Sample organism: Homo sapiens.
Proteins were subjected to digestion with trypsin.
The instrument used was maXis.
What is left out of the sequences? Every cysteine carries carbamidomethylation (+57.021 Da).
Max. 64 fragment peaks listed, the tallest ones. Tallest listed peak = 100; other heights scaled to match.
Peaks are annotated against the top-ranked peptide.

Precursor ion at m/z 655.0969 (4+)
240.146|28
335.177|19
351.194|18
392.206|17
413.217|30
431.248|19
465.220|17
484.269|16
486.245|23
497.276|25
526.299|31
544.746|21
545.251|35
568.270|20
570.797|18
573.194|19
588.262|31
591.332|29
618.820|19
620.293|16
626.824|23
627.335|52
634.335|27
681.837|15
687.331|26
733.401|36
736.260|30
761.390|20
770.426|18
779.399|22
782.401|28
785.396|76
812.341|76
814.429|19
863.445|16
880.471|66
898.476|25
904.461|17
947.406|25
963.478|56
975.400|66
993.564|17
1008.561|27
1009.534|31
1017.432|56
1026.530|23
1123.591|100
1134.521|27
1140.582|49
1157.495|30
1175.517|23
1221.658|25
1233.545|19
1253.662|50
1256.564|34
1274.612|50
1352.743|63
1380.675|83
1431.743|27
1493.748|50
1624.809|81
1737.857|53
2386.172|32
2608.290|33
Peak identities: 335.18 -> y3 | 465.22 -> y4-17 | 497.28 -> b8(2+) | 634.34 -> b5 | 681.84 -> y12-18(2+) | 733.40 -> b6 | 761.39 -> y7-18 | 779.40 -> y7 | 863.45 -> b7-17 | 880.47 -> b7 | 963.48 -> b16(2+) | 993.56 -> b8 | 1008.56 -> y9 | 1123.59 -> y10 | 1380.68 -> y12 | 1493.75 -> y13 | 1624.81 -> y14 | 1737.86 -> y15
Shortlist:
1. FNKPFVFLMIEQN[Deamidated]TKSPLFMGK, 90%
Modifications: deamidation on N13; Chemical formula: C124H189N27O31S2; Precursor error: +3.8 ppm; Explained intensity: 34%; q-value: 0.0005; Protein: Alpha-1-antitrypsin (SERPINA1, P01009); Position in protein: 390-411; Species: Homo sapiens; Observed mass: 2616.358 Da